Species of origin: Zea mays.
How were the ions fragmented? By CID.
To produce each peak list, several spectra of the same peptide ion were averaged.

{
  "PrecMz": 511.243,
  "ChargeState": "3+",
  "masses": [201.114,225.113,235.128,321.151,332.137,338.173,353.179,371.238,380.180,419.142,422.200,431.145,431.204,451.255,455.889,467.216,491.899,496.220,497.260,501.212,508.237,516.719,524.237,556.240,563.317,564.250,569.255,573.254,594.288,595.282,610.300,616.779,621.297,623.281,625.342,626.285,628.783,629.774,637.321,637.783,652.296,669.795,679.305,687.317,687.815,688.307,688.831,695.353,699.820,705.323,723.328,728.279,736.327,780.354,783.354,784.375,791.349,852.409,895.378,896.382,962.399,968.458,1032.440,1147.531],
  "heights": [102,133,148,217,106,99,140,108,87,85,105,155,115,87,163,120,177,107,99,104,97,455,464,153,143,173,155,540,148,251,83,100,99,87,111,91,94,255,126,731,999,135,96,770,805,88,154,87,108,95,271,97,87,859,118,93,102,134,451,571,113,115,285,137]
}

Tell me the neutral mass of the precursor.
The m/z less the proton mass (1.00728), all multiplied by 3, is 1530.707 Da.

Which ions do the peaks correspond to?
338.173,y2
467.216,y3
524.237,y4
595.282,y5
652.296,y6
723.328,y7
780.354,y8
895.378,y9
1032.440,y10
516.719,y10++
573.254,y11++
637.783,y12++
687.317,y13++
637.321,b6
679.305,b14++
321.151,y2-NH3
225.113,y3-H2O++
705.323,y7-H2O
564.250,y11-H2O++
628.783,y12-H2O++
791.349,b8-H2O
687.815,y13++ iso1
688.307,y13++ iso2

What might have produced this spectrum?
1. SAVELHDGAGAGEYR	99%

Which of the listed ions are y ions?
y2, y3, y4, y5, y6, y7, y8, y9, y10, y11, y12 and y13.